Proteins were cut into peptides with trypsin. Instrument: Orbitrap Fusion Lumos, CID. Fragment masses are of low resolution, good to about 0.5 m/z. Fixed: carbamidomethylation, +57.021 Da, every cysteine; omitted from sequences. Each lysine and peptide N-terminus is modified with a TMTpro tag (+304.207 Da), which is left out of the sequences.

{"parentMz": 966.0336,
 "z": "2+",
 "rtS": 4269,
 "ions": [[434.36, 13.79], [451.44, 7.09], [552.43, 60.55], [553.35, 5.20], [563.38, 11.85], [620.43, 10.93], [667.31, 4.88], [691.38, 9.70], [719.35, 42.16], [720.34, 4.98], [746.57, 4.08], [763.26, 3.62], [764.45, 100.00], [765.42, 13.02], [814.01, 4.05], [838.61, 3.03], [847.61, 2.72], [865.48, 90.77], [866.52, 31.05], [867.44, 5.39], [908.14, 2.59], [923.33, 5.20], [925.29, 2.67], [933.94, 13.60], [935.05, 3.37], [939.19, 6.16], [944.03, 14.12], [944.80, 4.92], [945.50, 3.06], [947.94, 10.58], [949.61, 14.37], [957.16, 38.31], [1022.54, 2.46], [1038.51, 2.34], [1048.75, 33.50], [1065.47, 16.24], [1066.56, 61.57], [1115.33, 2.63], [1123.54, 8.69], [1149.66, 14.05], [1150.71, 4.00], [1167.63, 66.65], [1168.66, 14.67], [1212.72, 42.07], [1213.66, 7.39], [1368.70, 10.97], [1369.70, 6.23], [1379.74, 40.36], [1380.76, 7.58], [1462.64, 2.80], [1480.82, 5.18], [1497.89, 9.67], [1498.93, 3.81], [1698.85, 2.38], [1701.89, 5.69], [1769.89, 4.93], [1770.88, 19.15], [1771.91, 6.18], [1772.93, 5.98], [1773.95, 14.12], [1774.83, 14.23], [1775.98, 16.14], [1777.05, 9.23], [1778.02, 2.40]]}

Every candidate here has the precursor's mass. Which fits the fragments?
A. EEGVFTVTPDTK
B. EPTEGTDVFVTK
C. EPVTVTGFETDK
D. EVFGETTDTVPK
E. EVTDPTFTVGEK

Choose A, EEGVFTVTPDTK.

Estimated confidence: very high, 99%
Fragment matches: y1 +K (451.44); y2 +T (552.43); y3 +D (667.31); y4 +P (764.45); y5 +T (865.48); y7 +TV (1065.47); y8 +F (1212.72); y10 +GV (1368.70); y11 +E (1497.89); b1 +E (434.36); b2 +E (563.38); b3 +G (620.43); b4 +V (719.35); b7 +FTV (1066.56); b8 +T (1167.63); b10 +PD (1379.74); y4-H2O (746.57); y5-H2O (847.61); b6-H2O (949.61); b8-H2O (1149.66); b11-H2O (1462.64); a4 (691.38); a5 (838.61); a7 (1038.51); precursor-H2O^2 (957.16); y2+i (553.35); b4+i (720.34); y4+i (765.42); b8-H2O+i (1150.71); b8+i (1168.66); y8+i (1213.66); y10+i (1369.70); b10+i (1380.76); y11+i (1498.93)